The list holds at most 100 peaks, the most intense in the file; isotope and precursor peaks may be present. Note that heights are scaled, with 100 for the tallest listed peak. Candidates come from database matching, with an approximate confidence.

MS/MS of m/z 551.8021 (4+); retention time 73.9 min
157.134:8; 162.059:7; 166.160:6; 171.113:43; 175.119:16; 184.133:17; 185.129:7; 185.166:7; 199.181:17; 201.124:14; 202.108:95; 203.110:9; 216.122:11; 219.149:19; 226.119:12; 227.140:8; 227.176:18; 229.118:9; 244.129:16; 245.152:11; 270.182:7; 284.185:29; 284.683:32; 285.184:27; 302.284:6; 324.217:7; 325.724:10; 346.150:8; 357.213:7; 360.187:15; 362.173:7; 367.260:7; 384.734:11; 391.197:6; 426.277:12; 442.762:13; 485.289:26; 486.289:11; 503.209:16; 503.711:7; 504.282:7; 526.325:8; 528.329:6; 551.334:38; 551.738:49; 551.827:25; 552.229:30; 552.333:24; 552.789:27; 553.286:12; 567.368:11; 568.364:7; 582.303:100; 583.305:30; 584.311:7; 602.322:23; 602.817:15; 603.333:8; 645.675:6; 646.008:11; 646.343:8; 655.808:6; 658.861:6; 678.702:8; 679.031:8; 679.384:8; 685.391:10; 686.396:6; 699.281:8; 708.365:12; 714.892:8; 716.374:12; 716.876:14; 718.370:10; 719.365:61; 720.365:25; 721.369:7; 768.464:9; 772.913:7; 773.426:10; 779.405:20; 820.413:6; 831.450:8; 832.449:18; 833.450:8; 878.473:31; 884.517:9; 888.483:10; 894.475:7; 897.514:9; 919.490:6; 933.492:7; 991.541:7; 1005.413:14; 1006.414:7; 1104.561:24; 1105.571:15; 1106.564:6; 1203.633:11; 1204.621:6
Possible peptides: {"AVVFDKIDIVGNTIHPFYR": 0.99}
PTMs: none
Calculated mass: 2203.1790 Da
Precursor mass error: +0.1 ppm
Matched intensity: 35%
Bonds covered: 13 of 18
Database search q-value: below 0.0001
Source protein: Glutathione peroxidase (GPX, D7G2W3)
Position in protein: 182-200
Measured neutral mass: 2203.179 Da
Assignments: 171.113 is b2; 175.119 is y1; 270.182 is b3; 357.213 is internal DKI; 360.187 is y5²⁺; 362.173 is internal VFD; 391.197 is internal FDK; 504.282 is internal FDKI; 582.303 is y4; 583.305 is y4+i; 584.311 is y4+2i; 602.322 is y10²⁺; 645.675 is y16³⁺; 646.008 is y16³⁺+i; 646.343 is y16³⁺+2i; 658.861 is y11²⁺; 678.702 is y17³⁺; 679.031 is y17³⁺+i; 716.374 is y12²⁺; 716.876 is y12²⁺+i; 719.365 is y5; 720.365 is y5+i; 721.369 is y5+2i; 772.913 is y13²⁺; 832.449 is y6; 833.450 is y6+i; 888.483 is b8; 894.475 is y15²⁺; 933.492 is y7; 1104.561 is y9; 1105.571 is y9+i; 1203.633 is y10

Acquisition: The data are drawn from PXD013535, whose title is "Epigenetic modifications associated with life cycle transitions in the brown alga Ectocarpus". Organism: Ectocarpus siliculosus. The digesting enzyme was trypsin. Mass spectrometer: Q Exactive HF-X. Fragmentation method: HCD.